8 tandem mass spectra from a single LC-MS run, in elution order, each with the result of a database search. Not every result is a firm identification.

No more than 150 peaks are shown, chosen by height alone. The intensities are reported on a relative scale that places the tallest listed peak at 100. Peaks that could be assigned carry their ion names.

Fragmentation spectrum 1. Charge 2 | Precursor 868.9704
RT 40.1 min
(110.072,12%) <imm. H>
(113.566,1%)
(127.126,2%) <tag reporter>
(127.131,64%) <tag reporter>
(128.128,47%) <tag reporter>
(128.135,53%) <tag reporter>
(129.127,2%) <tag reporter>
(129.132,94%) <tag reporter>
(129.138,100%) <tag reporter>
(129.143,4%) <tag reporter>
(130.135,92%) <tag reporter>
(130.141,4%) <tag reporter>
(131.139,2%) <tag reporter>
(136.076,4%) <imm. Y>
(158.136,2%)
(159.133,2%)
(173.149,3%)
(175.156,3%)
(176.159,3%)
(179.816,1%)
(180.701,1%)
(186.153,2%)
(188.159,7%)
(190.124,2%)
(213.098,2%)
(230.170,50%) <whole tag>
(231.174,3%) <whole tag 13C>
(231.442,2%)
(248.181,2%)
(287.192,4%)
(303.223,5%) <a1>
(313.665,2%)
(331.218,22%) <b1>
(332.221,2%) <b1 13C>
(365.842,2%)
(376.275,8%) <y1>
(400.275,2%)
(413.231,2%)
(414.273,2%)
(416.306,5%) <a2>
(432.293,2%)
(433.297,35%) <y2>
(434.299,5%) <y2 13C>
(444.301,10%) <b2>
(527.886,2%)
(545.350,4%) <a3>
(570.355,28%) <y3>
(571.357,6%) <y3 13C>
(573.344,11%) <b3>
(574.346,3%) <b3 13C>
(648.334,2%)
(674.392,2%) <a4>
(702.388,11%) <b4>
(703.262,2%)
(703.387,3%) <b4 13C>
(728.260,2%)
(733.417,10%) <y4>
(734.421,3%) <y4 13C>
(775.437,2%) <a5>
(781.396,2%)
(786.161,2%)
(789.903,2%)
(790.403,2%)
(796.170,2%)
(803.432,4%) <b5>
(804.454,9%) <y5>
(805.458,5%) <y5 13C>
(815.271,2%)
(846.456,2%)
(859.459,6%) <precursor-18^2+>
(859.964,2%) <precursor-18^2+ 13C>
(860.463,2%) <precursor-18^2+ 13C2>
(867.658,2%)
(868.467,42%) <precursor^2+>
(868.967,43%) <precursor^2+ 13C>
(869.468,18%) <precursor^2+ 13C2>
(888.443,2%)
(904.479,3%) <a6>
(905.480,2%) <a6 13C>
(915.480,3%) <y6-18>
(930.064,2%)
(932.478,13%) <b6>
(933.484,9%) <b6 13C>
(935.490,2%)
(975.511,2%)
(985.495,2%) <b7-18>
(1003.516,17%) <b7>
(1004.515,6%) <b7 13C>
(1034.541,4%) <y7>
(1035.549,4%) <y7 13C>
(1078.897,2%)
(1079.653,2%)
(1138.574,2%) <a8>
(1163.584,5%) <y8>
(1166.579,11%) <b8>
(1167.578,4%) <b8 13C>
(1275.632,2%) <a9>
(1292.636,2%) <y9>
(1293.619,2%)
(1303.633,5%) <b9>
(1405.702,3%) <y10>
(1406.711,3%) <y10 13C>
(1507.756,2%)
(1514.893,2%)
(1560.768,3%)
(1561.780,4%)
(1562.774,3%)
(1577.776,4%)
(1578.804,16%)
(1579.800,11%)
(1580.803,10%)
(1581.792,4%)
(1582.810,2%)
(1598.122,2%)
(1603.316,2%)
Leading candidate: (+229.16)-TLEETEAYHGK(+229.16) as its M+1 isotope
Probability: 99%

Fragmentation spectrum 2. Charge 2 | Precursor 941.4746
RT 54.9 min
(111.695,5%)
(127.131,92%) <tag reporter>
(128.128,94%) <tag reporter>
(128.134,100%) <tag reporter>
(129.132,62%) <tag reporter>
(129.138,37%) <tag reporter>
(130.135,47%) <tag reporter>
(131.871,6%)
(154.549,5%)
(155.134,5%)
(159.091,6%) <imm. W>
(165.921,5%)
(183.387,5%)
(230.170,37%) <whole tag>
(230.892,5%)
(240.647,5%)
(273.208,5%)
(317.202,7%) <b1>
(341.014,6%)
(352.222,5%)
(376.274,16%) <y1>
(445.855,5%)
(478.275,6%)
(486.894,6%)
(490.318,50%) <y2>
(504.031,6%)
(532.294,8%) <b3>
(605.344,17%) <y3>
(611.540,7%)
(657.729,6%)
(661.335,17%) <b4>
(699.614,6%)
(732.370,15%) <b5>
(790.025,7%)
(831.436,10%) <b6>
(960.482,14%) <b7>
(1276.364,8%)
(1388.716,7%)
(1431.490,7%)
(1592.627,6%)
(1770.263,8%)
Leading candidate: (+229.16)-STNEAVEWMN(+0.98)NK(+229.16)
Probability: 90%

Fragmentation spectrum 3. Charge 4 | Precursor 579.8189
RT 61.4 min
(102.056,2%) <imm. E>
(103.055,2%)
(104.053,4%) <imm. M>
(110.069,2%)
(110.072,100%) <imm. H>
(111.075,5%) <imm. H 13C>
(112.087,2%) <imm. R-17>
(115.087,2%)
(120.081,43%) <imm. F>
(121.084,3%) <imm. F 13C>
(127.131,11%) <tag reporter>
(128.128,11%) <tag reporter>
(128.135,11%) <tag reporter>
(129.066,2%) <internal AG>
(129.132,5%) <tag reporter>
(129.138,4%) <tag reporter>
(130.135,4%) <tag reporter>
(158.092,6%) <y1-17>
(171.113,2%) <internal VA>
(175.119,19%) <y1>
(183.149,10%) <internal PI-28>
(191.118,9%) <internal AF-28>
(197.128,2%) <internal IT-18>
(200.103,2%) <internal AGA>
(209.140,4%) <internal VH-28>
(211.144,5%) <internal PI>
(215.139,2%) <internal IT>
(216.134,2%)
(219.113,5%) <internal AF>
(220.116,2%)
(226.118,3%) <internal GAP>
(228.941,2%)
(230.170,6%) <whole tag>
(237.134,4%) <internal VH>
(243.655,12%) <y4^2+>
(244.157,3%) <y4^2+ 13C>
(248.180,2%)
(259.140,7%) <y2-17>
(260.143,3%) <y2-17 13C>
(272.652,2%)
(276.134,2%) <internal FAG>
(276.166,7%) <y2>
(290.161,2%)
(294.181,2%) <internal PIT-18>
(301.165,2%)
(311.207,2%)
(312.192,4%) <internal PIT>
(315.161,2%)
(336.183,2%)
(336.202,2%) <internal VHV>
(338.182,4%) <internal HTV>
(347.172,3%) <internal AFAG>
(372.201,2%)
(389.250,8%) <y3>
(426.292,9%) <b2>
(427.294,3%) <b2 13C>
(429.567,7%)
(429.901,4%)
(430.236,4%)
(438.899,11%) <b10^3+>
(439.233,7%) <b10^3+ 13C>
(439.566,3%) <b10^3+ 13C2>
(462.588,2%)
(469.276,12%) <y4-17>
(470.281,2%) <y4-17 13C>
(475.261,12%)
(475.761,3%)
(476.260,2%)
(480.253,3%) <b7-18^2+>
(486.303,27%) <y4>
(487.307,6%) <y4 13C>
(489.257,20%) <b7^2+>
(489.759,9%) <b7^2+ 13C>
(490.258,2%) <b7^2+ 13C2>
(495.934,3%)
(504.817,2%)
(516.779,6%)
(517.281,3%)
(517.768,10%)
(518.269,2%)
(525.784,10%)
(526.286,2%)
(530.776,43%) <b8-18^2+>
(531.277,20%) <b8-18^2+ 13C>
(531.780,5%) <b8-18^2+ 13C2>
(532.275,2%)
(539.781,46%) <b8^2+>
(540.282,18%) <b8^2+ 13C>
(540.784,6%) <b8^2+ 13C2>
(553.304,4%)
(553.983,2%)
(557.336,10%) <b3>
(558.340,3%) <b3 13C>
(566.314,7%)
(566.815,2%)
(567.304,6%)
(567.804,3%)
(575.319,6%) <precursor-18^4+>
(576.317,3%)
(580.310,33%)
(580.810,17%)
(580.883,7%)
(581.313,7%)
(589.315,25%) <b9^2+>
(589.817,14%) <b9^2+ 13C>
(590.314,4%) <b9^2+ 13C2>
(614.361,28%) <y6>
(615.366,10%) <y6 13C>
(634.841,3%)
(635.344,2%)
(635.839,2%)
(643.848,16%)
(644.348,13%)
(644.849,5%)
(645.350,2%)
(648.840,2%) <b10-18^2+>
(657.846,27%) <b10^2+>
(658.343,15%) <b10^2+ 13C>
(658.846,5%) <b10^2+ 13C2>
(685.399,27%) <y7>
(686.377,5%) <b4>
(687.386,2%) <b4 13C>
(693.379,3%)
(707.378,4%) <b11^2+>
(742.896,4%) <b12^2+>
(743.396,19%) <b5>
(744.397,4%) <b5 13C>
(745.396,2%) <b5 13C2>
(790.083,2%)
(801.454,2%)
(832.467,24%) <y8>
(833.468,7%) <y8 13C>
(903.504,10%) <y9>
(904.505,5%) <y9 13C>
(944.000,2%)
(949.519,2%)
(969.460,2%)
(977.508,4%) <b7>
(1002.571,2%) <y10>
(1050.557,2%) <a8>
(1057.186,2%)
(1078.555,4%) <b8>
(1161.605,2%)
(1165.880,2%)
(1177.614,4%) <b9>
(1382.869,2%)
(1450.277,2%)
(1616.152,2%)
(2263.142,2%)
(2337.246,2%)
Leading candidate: (+229.16)-PVMEGPHTVHVAFAGAPITR
Probability: 99%

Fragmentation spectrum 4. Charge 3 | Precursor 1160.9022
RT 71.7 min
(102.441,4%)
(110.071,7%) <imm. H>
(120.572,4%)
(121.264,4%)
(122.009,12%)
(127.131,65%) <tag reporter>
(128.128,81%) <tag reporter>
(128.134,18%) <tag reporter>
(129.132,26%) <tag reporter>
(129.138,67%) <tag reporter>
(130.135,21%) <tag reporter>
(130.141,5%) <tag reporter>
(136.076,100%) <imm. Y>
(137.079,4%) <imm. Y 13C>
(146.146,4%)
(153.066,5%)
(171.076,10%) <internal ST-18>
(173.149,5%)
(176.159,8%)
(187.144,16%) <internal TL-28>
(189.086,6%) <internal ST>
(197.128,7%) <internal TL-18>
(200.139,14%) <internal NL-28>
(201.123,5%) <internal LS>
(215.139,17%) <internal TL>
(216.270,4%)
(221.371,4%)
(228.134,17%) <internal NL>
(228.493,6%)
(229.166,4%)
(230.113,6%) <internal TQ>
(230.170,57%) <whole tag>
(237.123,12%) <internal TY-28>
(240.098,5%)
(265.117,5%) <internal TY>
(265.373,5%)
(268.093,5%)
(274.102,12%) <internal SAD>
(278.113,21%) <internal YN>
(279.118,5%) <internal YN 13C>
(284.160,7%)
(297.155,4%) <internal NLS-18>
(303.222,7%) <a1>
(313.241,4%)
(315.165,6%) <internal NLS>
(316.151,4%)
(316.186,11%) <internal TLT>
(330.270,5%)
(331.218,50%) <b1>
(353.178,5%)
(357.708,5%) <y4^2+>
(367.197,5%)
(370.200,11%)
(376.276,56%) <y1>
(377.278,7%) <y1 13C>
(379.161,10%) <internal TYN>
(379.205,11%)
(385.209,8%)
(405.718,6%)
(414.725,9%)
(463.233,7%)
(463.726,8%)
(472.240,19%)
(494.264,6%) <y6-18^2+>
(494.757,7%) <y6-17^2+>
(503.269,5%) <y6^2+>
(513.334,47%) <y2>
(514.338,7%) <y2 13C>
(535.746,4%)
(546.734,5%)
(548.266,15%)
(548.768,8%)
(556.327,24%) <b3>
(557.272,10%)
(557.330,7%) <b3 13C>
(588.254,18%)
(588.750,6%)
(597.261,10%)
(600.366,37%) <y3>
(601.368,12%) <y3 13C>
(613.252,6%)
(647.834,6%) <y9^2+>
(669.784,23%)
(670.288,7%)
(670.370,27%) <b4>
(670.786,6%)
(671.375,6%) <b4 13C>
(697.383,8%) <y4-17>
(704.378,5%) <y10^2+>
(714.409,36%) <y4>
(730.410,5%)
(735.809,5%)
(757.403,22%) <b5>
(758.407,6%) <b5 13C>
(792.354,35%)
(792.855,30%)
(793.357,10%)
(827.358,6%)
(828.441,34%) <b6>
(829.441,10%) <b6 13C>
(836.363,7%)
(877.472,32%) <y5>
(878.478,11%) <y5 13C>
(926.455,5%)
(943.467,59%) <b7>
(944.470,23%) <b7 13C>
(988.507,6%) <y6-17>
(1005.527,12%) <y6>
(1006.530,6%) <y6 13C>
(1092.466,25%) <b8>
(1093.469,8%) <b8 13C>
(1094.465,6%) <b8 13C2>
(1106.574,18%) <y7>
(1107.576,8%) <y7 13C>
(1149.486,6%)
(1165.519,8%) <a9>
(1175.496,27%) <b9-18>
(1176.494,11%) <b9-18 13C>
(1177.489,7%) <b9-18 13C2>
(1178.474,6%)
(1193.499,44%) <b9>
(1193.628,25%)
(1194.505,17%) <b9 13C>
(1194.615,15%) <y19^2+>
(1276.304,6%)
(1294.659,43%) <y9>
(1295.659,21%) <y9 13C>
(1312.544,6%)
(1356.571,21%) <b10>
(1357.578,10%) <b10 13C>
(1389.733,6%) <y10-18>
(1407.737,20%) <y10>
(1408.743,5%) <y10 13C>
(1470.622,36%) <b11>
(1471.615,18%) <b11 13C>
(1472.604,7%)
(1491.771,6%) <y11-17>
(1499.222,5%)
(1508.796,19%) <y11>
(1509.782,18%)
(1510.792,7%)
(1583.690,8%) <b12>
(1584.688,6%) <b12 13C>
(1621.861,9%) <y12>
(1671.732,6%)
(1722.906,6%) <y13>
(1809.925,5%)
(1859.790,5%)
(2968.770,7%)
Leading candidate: (+229.16)-TPQNSADC(+45.99)TYNLSSTLTLTSTQYNSHK(+229.16) as its M+1 isotope
Probability: 99%

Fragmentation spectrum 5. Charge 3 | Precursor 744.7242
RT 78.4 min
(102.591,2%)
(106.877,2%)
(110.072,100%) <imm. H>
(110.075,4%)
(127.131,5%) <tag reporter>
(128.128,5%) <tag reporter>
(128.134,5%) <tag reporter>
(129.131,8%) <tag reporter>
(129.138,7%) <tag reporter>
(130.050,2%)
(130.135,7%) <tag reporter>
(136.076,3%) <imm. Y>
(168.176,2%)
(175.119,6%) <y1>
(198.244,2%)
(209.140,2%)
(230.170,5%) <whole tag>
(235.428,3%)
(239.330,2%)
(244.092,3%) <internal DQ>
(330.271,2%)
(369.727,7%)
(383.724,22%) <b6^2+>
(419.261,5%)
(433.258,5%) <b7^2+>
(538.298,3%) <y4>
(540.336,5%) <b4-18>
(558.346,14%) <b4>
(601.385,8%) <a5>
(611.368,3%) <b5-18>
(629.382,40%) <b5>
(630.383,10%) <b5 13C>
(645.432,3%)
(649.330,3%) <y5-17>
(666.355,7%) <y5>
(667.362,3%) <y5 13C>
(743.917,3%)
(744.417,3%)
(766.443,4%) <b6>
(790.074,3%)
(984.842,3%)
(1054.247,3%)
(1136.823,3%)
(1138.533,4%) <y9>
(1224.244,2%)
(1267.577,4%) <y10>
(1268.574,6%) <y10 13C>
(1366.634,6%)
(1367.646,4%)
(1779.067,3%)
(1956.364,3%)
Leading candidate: (+229.16)-ALGSAHVVEDEIDQYLSR as its M+1 isotope
Probability: 99%

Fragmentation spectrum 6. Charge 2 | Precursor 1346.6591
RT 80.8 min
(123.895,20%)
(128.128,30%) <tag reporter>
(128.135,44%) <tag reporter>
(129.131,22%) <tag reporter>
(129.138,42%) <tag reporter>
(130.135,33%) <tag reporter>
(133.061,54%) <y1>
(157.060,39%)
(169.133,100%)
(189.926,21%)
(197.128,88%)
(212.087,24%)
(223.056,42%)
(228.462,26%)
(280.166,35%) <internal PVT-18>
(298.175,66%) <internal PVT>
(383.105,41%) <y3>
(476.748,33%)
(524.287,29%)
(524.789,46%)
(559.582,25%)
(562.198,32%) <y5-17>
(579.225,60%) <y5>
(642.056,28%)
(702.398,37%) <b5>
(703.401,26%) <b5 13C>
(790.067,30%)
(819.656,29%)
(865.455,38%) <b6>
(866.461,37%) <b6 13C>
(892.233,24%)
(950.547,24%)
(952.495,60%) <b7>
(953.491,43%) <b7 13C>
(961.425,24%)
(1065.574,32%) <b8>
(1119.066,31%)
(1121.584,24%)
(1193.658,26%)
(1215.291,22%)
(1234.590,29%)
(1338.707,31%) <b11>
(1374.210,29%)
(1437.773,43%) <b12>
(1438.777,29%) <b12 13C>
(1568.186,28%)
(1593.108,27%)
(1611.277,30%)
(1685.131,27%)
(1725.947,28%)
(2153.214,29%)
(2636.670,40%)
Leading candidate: (+229.16)-QSSGLYSLSSVVSVTSSSQPVTC(+45.99)N
Probability: 90%

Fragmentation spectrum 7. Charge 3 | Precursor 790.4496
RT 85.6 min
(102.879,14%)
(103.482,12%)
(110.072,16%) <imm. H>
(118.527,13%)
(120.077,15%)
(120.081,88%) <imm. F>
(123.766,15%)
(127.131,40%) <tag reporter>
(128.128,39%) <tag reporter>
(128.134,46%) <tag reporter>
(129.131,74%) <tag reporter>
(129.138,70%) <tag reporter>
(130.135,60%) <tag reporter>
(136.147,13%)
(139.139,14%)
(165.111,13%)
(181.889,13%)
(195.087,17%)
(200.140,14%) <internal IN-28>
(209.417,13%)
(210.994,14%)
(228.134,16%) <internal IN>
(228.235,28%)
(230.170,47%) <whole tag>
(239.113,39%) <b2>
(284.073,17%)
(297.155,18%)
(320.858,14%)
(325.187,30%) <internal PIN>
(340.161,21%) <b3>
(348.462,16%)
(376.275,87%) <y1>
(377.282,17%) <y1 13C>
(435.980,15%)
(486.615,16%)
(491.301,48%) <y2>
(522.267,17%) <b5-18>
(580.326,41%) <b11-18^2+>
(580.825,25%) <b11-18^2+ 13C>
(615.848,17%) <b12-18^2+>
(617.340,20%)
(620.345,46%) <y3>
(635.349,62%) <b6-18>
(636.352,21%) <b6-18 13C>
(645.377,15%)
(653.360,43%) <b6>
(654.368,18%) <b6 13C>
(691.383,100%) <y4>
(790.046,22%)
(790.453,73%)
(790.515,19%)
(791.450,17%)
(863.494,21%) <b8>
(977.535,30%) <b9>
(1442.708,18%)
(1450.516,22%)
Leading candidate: THTISLPINLSAAFLVAEDK(+229.16)
Probability: 90%

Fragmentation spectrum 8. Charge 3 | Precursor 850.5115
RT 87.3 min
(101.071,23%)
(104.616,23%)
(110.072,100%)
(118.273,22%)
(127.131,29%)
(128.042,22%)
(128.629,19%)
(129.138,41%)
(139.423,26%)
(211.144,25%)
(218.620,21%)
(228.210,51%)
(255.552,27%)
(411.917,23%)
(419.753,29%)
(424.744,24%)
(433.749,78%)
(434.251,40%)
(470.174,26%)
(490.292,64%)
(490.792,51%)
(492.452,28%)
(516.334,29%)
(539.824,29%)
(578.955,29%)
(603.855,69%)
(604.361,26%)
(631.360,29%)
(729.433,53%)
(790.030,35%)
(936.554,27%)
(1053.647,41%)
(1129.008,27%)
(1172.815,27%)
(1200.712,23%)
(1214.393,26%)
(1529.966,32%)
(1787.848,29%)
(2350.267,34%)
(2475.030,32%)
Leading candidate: no confident match

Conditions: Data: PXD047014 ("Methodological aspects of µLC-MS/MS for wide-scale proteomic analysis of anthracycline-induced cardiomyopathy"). Organism: Oryctolagus cuniculus. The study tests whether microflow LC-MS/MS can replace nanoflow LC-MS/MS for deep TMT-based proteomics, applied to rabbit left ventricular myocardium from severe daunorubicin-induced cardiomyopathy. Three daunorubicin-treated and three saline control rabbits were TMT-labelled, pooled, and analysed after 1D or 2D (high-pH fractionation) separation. Recorded for this sample: strain: New Zealand White; material: left ventricular myocardium; tmt channels: daunorubicin-treated and saline control, 3 animals each. Enzyme used for proteolysis: trypsin. Fragmentation by HCD; spectra measured on Q Exactive.